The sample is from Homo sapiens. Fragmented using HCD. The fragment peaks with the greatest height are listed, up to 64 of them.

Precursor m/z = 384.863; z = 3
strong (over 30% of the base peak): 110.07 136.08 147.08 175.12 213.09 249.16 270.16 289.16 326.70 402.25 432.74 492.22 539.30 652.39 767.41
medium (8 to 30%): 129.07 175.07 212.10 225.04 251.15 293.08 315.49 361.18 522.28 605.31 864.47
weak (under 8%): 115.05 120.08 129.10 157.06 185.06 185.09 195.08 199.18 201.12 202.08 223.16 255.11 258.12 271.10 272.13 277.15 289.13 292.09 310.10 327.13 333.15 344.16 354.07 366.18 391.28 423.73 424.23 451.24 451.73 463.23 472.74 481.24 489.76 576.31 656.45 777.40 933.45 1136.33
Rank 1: SSNPDLHLNR, 0.99
Molecular formula: C47H77N17O17
Share of listed intensity explained: 66%
Protein's organism: Homo sapiens
Precursor neutral mass: 1151.567 Da
Order not shown by the fragments: none
Annotated peaks: [(175.12, "y1"), (289.16, "y2"), (402.25, "y3"), (539.30, "y4"), (270.16, "y4 2+"), (652.39, "y5"), (326.70, "y5 2+"), (767.41, "y6"), (864.47, "y7"), (432.74, "y7 2+"), (489.76, "y8 2+"), (175.07, "b2"), (272.13, "y2-NH3"), (522.28, "y4-NH3"), (423.73, "y7-H2O 2+"), (481.24, "y8-NH3 2+"), (157.06, "b2-H2O"), (271.10, "b3-H2O"), (147.08, "a2"), (185.09, "int PD-CO"), (202.08, "int SN"), (212.10, "int NP"), (213.09, "int PD"), (223.16, "int LH-CO"), (251.15, "int LH"), (327.13, "int NPD"), (366.18, "int DLH"), (463.23, "int PDLH"), (576.31, "int PDLHL"), (110.07, "Imm-H")]